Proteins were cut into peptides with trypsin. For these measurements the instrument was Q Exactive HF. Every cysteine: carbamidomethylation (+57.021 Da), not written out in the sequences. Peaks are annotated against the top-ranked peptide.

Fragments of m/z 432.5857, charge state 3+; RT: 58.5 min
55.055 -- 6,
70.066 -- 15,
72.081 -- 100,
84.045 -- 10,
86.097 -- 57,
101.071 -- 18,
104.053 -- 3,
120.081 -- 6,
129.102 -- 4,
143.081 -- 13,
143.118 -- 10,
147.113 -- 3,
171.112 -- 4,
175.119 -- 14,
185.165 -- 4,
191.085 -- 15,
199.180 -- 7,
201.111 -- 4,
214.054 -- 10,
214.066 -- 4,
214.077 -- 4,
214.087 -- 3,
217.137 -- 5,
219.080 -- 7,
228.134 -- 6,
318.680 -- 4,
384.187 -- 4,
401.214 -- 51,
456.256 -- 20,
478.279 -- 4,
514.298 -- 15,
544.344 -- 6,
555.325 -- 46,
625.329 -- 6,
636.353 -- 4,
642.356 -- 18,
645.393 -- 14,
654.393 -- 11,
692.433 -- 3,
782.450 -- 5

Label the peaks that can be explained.
immonium P 70.066
immonium V 72.081
immonium E-H2O 84.045
immonium L/I 86.097
immonium Q 101.071
y1 175.119
y3^2 201.111
VQ internal 228.134
y3-NH3 384.187
y3 401.214
b4 456.256
y4 514.298
b5 555.325
y5-NH3 625.329
y5 642.356
b6 654.393
b7 782.450

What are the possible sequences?
RALDVVQIPER (0.99)

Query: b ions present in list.
b4, b5, b6 and b7.